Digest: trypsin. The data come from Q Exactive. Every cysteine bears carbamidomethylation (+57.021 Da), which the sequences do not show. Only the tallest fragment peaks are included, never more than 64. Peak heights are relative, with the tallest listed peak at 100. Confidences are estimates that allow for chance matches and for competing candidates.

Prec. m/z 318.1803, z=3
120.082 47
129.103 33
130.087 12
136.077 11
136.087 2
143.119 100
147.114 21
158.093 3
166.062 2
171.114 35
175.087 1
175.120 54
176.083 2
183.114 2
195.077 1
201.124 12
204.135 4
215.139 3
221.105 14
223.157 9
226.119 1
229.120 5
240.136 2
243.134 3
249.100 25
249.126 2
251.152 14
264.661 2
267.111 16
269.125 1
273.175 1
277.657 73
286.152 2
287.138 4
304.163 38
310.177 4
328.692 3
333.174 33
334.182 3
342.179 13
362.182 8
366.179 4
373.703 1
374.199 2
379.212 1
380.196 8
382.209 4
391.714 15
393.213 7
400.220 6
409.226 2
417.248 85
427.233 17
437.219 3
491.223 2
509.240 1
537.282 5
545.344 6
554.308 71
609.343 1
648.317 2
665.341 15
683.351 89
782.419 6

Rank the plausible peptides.
VAVEHLER
Match confidence: confident

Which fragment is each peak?
175.120 is y(1) +R | 304.163 is y(2) +E | 417.248 is y(3) +L | 554.308 is y(4) +H | 277.657 is y(4)^2+ | 683.351 is y(5) +E | 342.179 is y(5)^2+ | 782.419 is y(6) +V | 391.714 is y(6)^2+ | 427.233 is y(7)^2+ +A | 171.114 is b(2) +VA | 158.093 is y(1)-17 | 286.152 is y(2)-18 | 287.138 is y(2)-17 | 400.220 is y(3)-17 | 537.282 is y(4)-17 | 665.341 is y(5)-18 | 333.174 is y(5)-18^2+ | 143.119 is a(2) | 201.124 is internal VE-28 | 215.139 is internal LE-28 | 223.157 is internal HL-28 | 229.120 is internal VE | 243.134 is internal LE | 249.100 is internal EH-18 | 251.152 is internal HL | 267.111 is internal EH | 362.182 is internal EHL-18 | 366.179 is internal VEH | 380.196 is internal EHL | 437.219 is internal AVEH | 509.240 is internal EHLE

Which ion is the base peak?
The ion a(2) gives the peak at m/z 143.119; it corresponds to the first 2 residues (VA), charge 1+, minus CO.

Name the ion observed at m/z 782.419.
The ion observed at m/z 782.419 is y(6). It represents the last 6 residues (VEHLER), charge 1+.